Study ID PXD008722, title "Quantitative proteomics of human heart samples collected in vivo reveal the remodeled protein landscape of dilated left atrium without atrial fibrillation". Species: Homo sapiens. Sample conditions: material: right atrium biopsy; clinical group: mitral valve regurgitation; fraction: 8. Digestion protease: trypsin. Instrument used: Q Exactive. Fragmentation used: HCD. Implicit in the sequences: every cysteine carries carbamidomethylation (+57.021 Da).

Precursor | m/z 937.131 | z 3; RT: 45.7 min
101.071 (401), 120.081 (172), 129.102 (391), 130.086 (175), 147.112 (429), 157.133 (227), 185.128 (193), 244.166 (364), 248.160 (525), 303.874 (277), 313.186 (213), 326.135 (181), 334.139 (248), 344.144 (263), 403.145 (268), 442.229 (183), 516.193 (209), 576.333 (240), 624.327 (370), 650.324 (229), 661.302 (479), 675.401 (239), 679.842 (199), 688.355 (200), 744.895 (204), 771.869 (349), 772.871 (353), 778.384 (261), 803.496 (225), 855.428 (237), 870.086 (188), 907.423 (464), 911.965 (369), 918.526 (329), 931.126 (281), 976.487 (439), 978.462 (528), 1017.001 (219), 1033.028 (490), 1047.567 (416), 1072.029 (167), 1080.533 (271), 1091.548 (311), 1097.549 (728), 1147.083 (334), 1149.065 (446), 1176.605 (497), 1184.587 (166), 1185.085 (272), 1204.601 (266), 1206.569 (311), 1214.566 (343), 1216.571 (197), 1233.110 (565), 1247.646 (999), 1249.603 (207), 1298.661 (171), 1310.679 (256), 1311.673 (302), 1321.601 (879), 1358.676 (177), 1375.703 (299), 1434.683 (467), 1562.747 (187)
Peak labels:
147.11: y1
248.16: y2
576.33: y5
675.40: y6
803.50: y7
918.53: y8
1047.57: y9
1176.61: y10
1247.65: y11
624.33: y11²⁺
1375.70: y12
688.36: y12²⁺
744.90: y13²⁺
1080.53: y19²⁺
1149.07: y20²⁺
1184.59: y21²⁺
185.13: b2
313.19: b3
442.23: b4
650.32: b6
778.38: b7
907.42: b8
978.46: b9
1091.55: b10
1206.57: b11
1321.60: b12
661.30: b12²⁺
1434.68: b13
1562.75: b14
129.10: y1-H2O
130.09: y1-NH3
1358.68: y12-NH3
679.84: y12-NH3²⁺
1072.03: y19-NH3²⁺
772.87: b14-H2O²⁺
1216.57: b22-NH3²⁺
157.13: a2
931.13: parent-H2O³⁺
344.14: LDD internal
101.07: immonium Q
1185.09: y21²⁺ iso1
Call: ALQEAHQQ[Deamidated]ALDDLQAEEDKVNTLTK
Chance of being right: 95%
Explained intensity: 66% | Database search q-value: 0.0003 | Protein's organism: Homo sapiens | Measured neutral mass: 2808.371 Da | Stretches of unproven order: A1-L2, N21-L23